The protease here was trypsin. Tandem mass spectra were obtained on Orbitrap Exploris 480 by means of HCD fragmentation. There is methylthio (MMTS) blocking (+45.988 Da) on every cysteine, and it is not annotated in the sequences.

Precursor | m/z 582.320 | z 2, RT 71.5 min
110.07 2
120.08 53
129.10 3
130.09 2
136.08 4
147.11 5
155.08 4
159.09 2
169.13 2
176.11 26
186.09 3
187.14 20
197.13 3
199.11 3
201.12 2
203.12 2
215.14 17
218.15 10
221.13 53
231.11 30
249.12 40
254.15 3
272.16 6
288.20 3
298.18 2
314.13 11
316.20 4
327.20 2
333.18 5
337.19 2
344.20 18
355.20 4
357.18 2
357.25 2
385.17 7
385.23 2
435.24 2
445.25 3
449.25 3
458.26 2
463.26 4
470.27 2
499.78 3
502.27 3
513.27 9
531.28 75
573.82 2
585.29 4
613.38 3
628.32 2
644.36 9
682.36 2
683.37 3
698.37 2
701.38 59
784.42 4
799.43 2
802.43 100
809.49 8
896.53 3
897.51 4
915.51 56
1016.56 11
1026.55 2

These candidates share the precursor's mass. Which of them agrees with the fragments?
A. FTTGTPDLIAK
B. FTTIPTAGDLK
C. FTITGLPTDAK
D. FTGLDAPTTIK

(C)
In terms of matched b and y ions, the counts are 6 for A, 7 for B, 12 for C and 5 for D.

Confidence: very strong, 99%
Matched peaks:
immonium F: 120.08
y1-H2O: 129.10
y1-NH3: 130.09
y1: 147.11
int(TI-CO): 187.14
int(TI-H2O): 197.13
int(PT): 199.11
y2-NH3: 201.12
int(TI): 215.14
y2: 218.15
a2: 221.13
b2-H2O: 231.11
b2: 249.12
int(ITG-H2O): 254.15
int(ITG): 272.16
int(PTD): 314.13
y3: 333.18
b3-H2O: 344.20
int(PTDA): 385.17
b4-H2O: 445.25
y9-H2O(2+): 449.25
y9(2+): 458.26
b4: 463.26
y10-H2O(2+): 499.78
b5-H2O: 502.27
y5-H2O: 513.27
y5: 531.28
y6: 644.36
y7-H2O: 683.37
y7: 701.38
y8-H2O: 784.42
y8: 802.43
y9-H2O: 897.51
y9: 915.51
y10: 1016.56